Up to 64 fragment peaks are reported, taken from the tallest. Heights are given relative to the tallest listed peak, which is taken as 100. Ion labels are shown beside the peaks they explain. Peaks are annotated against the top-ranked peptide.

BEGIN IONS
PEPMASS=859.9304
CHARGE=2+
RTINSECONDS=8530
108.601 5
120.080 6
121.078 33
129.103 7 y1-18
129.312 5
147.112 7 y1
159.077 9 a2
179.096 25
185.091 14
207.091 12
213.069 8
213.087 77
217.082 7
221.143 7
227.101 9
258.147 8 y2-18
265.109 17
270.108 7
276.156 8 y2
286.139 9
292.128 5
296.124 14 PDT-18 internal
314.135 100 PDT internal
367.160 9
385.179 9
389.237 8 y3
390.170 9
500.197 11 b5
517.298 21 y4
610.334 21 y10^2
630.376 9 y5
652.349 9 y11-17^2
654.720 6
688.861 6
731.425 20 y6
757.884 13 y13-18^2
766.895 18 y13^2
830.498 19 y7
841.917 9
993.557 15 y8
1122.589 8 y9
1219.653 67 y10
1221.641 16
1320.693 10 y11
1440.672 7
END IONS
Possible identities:
#1 DAPDTPEYVTIQIEK (firm, 99%)
Mods: none; Chemical formula: C76H119N17O28; Theoretical neutral mass: 1717.8410 Da; Cleavages seen: 12 of 14; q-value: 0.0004; Protein match: argininosuccinate synthase (LOC112286250, A0A2K1LAQ9); Residues: 293-307; Observed mass: 1717.846 Da; Residues the ladder does not order: D1-A2, P3-D4

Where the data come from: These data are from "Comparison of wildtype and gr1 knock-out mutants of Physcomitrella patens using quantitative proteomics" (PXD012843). The sample analysed here came from Physcomitrium patens. Peptides were produced with trypsin as the protease. The measurements used Q Exactive as the mass spectrometer and HCD for fragmentation.